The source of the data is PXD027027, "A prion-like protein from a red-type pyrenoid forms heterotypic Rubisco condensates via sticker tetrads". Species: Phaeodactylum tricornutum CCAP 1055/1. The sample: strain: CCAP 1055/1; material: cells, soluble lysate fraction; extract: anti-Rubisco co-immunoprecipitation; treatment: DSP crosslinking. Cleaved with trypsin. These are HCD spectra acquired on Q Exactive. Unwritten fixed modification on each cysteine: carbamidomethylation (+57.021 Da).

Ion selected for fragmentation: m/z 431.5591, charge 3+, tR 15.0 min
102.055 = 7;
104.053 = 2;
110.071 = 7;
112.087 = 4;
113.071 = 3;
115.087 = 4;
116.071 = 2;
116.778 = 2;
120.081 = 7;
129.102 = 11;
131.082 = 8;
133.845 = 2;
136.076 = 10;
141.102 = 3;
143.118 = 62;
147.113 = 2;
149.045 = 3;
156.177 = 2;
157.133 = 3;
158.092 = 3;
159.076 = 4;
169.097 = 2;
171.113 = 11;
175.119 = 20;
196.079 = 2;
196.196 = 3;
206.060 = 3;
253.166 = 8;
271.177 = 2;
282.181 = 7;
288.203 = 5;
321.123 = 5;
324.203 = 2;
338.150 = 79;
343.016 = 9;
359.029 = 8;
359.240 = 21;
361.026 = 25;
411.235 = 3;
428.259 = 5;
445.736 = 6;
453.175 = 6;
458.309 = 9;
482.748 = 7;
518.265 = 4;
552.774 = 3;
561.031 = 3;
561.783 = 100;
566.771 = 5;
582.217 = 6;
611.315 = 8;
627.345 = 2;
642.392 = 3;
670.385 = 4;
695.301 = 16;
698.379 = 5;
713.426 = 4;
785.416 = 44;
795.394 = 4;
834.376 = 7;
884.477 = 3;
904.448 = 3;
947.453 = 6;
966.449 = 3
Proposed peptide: AVSALRLEDM[Dioxidation]R (90%)
PTMs: dioxidation on M10
Formula: C52H93N17O19S
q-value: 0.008
Protein match: Ribulose bisphosphate carboxylase large chain (rbcL, Q9TK52)
Position in protein: 133-143
Protein's organism: Phaeodactylum tricornutum
Stretches of unproven order: L5-R6
Peak labels: {"y9(2+)": 561.78, "y2": 338.15, "a2": 143.12, "y1": 175.12, "y5": 695.30, "b2": 171.11, "internal-SA-CO": 131.08, "y10(2+)": 611.32, "y7(2+)": 482.75, "y6-NH3": 834.38, "Imm-E": 102.06, "y4": 582.22, "y7-NH3": 947.45, "y3": 453.18, "y2-NH3": 321.12, "internal-SALR": 428.26, "internal-SA": 159.08, "y8(2+)": 518.27, "Imm-R-NH3": 112.09, "y9-H2O(2+)": 552.77, "y1-NH3": 158.09, "Imm-M": 104.05}